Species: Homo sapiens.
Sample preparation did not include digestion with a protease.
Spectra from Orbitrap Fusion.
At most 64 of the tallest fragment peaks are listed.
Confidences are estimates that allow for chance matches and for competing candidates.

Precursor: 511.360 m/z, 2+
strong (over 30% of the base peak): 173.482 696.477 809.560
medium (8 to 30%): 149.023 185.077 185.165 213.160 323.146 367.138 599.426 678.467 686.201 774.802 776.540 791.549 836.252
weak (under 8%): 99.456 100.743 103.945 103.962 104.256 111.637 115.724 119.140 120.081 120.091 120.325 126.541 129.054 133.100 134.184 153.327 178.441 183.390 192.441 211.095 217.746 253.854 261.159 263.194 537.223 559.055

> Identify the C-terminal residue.
It is leucine or isoleucine (L/I).

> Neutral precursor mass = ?
By the relation M = (m/z − 1.00728) × 2, M is 1020.705 Da.

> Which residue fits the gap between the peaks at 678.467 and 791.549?
Spacing 113.082 -> leucine or isoleucine (L/I), residue mass 113.084.

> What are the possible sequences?
VLLPRVLVL (probable, 95%)

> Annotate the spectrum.
ion	m/z
a2	185.165
b2	213.160
y5	599.426
b6	678.467
y6	696.477
b7	791.549
y7	809.560

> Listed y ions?
y5, y6 and y7.

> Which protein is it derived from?
Laminin subunit beta-2 (LAMB2, P55268), residues 719 to 727.

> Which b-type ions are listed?
b2, b6 and b7.